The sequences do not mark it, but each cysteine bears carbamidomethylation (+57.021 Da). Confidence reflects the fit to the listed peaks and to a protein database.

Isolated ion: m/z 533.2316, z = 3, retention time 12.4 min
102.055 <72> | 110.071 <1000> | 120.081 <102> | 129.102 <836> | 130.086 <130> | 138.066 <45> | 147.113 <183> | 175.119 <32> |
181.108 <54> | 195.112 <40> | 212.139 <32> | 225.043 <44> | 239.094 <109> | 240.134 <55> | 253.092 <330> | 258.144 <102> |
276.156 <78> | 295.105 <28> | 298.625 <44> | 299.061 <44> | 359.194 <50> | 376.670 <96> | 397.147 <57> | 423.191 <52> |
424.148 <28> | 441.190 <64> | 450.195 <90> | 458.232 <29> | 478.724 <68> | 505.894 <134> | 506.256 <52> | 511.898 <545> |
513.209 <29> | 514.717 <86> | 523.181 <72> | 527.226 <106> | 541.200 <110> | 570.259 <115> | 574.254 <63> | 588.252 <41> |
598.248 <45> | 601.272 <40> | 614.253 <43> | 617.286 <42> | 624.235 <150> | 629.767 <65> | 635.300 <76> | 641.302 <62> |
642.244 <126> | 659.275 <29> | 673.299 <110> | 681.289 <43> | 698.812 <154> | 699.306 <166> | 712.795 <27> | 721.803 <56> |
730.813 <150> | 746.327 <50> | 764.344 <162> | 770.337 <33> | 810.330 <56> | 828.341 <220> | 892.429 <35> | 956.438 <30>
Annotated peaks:
mz,ion
147.113,y1 +K
276.156,y2 +E
423.191,y3 +M(+15.99)
570.259,y4 +F
699.306,y5 +E
828.341,y6 +E
956.438,y7 +K
478.724,y7^2
601.272,y10^2 +SGT
673.299,y12^2 +GS
730.813,y13^2 +D
253.092,b2 +HD
397.147,b4 +GS
541.200,b6 +SG
642.244,b7 +T
770.337,b8 +K
450.195,b9^2 +E
514.717,b10^2 +E
588.252,b11^2 +F
129.102,y1-18
130.086,y1-17
258.144,y2-18
359.194,y3-64
635.300,y5-64
681.289,y5-18
764.344,y6-64
810.330,y6-18
641.302,y12-64^2
698.812,y13-64^2
721.803,y13-18^2
624.235,b7-18
376.670,b8-18^2
441.190,b9-18^2
614.253,a7
511.898,parent-64^3
527.226,parent-18^3
102.055,E immonium
110.071,H immonium
120.081,F immonium
Interpretation: HDGSSGTKEEFM(+15.99)EK
Match probability: 99%
Runners-up: -
PTMs: oxidation on M12
Molecular formula: C65H100N18O27S
Cleavages seen: 11 of 13
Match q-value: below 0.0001
Source protein: 4-hydroxy-3-methylbut-2-enyl diphosphate reductase (AXG93_4874s1370, A0A176WHG2)
Taxon: Marchantia polymorpha

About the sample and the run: Sample species: Marchantia polymorpha. The protein sample was treated with trypsin for digestion. MS2 spectra: HCD, acquired on Q Exactive Plus.